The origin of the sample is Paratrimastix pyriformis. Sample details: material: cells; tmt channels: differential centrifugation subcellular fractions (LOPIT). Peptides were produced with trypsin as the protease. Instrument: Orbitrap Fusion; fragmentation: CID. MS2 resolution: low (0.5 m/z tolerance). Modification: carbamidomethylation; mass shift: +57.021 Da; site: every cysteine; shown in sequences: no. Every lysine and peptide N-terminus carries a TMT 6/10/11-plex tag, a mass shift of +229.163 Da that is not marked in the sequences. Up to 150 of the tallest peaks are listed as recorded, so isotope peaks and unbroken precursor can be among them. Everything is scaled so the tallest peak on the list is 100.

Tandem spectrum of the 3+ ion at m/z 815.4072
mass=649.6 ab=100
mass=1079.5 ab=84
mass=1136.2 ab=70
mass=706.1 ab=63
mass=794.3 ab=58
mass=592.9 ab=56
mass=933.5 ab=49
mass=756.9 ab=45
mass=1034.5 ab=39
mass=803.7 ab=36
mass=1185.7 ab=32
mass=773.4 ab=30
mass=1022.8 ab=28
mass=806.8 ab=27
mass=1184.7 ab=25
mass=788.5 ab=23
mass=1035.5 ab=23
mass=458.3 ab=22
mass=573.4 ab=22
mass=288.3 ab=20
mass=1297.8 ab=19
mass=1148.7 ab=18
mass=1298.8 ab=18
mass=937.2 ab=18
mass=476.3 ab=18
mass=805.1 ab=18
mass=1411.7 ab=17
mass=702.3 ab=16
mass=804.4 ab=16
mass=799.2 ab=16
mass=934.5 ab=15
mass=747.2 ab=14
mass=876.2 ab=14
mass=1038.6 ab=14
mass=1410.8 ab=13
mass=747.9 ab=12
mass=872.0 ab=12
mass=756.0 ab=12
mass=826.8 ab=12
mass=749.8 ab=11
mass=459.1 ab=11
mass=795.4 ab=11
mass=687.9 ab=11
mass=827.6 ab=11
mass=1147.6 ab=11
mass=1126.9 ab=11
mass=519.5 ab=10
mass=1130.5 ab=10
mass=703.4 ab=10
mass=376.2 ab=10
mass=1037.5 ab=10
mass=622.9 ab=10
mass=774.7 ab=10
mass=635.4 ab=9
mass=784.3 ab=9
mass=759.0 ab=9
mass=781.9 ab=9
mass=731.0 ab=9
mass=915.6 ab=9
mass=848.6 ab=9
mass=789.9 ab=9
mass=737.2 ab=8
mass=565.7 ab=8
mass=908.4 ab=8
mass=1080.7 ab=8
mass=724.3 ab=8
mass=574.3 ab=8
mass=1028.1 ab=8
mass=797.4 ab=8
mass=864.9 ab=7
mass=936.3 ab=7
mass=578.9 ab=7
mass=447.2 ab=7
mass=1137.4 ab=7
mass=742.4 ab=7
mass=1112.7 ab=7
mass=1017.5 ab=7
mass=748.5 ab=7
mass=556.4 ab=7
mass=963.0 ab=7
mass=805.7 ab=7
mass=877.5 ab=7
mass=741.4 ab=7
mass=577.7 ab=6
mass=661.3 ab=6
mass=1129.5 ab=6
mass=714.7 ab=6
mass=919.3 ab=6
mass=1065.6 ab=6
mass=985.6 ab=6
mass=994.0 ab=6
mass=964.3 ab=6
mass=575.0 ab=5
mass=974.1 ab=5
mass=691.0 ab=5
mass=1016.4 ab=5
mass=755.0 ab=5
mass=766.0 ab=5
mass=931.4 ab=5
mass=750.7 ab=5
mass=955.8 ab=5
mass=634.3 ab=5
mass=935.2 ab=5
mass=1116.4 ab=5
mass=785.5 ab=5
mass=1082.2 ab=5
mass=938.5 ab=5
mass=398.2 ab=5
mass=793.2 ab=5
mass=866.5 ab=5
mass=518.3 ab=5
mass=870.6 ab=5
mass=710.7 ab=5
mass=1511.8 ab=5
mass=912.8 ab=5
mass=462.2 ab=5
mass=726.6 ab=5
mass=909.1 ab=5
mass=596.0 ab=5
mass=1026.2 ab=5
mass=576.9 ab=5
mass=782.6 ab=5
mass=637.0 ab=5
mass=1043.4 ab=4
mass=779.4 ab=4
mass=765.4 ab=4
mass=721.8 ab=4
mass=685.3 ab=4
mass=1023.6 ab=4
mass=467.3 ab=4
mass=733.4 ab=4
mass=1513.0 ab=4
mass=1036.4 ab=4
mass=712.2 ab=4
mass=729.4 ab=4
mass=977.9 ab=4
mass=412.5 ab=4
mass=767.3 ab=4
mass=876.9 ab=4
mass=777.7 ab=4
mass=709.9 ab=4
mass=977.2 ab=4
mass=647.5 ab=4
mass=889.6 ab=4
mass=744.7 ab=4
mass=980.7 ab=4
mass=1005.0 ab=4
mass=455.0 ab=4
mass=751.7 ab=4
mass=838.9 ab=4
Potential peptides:
* M(ox)VPYGDEFLLTCAEDGLIR [99%]
PTMs: oxidation on M1
Calculated monoisotopic mass: 2443.1966 Da
Share of listed intensity explained: 41%
Bonds covered: 13 of 18
Precursor neutral mass: 2443.200 Da
Peak assignments:
288.3,y2 +IR
458.3,y4 +GL
702.3,y6 +ED
773.4,y7 +A
933.5,y8 +C
1147.6,y10 +LT
826.8,y14^2+
476.3,b2 +M(ox)V
908.4,b6
1037.5,b7 +E
519.5,b7^2+
1184.7,b8 +F
592.9,b8^2+
1297.8,b9 +L
649.6,b9^2+
1410.8,b10 +L
706.1,b10^2+
1511.8,b11 +T
756.9,b11^2+
872.0,b13^2+ +CA
994.0,b15^2+ +ED
1022.8,b16^2+ +G
1079.5,b17^2+ +L
573.4,y5 or b3
1034.5,y9 or y18^2+
934.5,y8 isotope
1298.8,b9 isotope
1513.0,b11 isotope